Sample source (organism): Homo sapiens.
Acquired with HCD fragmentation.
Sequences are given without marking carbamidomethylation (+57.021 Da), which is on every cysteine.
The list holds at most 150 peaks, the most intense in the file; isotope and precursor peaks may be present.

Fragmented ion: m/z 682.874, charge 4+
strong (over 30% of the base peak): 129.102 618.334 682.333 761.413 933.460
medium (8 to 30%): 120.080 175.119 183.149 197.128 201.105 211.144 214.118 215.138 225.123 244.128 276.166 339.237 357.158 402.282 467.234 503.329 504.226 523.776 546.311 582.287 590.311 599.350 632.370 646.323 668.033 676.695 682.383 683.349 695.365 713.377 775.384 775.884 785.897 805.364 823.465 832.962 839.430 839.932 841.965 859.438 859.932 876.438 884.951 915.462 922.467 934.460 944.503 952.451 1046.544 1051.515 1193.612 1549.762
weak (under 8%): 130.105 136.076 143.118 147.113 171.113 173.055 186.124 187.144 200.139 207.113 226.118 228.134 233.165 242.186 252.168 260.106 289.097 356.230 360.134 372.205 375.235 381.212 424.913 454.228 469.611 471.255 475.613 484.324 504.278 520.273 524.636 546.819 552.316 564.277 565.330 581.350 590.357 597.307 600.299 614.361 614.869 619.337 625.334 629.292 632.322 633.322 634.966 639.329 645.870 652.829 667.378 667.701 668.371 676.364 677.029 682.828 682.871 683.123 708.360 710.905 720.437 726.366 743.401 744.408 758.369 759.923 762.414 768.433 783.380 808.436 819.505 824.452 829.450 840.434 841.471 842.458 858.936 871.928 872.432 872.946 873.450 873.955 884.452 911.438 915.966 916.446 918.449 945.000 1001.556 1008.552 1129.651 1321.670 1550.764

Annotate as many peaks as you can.
147.113 (y1 +K) | 402.282 (y3 +VR) | 503.329 (y4 +T) | 252.168 (y4²⁺) | 632.370 (y5 +E) | 761.413 (y6 +E) | 381.212 (y6²⁺) | 876.438 (y7 +D) | 933.460 (y8 +G) | 467.234 (y8²⁺) | 1046.544 (y9 +L) | 523.776 (y9²⁺) | 1193.612 (y10 +F) | 597.307 (y10²⁺) | 1321.670 (y11 +Q) | 1549.762 (y13 +PM) | 775.384 (y13²⁺) | 839.430 (y14²⁺ +K) | 944.503 (y16²⁺ +PI) | 1008.552 (y17²⁺ +K) | 829.450 (y21³⁺) | 600.299 (b5) | 713.377 (b6 +L) | 841.471 (b7 +K) | 590.357 (b10²⁺ +PIK) | 768.433 (b13²⁺ +PMQ) | 841.965 (b14²⁺ +F) | 129.102 (y1-H2O) | 614.361 (y5-H2O) | 743.401 (y6-H2O) | 372.205 (y6-H2O²⁺) | 652.829 (y11-NH3²⁺) | 225.123 (b2-H2O) | 582.287 (b5-H2O) | 695.365 (b6-H2O) | 823.465 (b7-H2O) | 824.452 (b7-NH3) | 581.350 (b10-H2O²⁺) | 759.923 (b13-NH3²⁺) | 832.962 (b14-H2O²⁺) | 215.138 (a2) | 682.871 (prec⁴⁺) | 143.118 (LG-CO internal) | 171.113 (LG internal) | 173.055 (GD internal) | 183.149 (PI-CO internal) | 200.139 (NL-CO internal) | 211.144 (PI internal) | 228.134 (NL internal) | 242.186 (LK internal) | 244.128 (DK internal) | 260.106 (MQ internal) | 339.237 (LKP internal) | 356.230 (KNL internal) | 357.158 (PMQ internal) | 471.255 (LDKN internal) | 484.324 (KNLK internal) | 504.226 (PMQF internal) | 120.080 (Imm-F) | 130.105 (y1-H2O+i) | 683.123 (prec⁴⁺+i) | 744.408 (y6-H2O+i) | 762.414 (y6+i) | 775.884 (y13²⁺+i) | 839.932 (y14²⁺+i) | 840.434 (y14²⁺+2i) | 934.460 (y8+i) | 945.000 (y16²⁺+i) | 1550.764 (y13+i)

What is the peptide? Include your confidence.
ELDKNLKPIKPMQFLGDEETVRK [high]

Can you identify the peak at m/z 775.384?
m/z: 775.384 | Ion: y13²⁺ | Description: the last 13 residues (PMQFLGDEETVRK), charge 2+